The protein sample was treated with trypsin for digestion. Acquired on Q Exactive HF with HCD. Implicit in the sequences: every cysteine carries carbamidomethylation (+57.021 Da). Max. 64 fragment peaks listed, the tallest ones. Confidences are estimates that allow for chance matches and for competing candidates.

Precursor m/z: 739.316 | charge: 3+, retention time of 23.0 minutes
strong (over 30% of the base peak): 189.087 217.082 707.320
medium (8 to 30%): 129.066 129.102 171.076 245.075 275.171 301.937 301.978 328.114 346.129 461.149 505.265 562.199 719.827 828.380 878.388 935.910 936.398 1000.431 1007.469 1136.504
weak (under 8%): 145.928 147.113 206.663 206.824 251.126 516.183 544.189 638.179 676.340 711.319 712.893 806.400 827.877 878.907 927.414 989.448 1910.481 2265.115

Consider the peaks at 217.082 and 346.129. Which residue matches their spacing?
Spacing 129.047 -> glutamate (E), residue mass 129.043.

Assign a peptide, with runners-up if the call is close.
TDEDTSESSKENSVSDTEQK
P(correct): 0.99

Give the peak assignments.
147.113,y1
275.171,y2
505.265,y4
707.320,y6
806.400,y7
1007.469,y9
1136.504,y10
719.827,y13++
827.877,y15++
878.388,y16++
935.910,y17++
1000.431,y18++
217.082,b2
346.129,b3
461.149,b4
562.199,b5
129.102,y1-H2O
989.448,y9-H2O
711.319,y13-NH3++
927.414,y17-NH3++
328.114,b3-H2O
544.189,b5-H2O
189.087,a2
245.075,internal-DE
828.380,y15++ iso1